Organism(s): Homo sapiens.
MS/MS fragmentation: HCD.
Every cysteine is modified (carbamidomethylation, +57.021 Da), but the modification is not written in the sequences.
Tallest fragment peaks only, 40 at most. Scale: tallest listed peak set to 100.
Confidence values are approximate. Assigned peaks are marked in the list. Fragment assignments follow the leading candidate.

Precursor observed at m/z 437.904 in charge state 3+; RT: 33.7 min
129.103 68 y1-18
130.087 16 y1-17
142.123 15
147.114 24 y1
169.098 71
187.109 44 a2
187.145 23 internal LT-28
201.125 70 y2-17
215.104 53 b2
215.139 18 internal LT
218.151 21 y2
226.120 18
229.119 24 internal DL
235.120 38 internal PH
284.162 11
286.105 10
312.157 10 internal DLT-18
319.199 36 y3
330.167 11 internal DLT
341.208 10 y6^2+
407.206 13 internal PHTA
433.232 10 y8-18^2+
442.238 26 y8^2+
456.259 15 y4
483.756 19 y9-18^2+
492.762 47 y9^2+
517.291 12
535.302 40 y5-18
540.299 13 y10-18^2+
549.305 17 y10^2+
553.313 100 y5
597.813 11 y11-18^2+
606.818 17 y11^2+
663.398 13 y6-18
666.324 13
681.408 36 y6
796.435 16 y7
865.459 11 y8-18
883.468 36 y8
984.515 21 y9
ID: VDLTSDKPHTAK
Assignment confidence: 99%
PTMs: none
Calculated monoisotopic mass: 1310.6830 Da
From protein: Tetratricopeptide repeat protein 21A (TTC21A, Q8NDW8)
Protein's organism: Homo sapiens
Neutral mass: 1310.690 Da
Residues the ladder does not order: none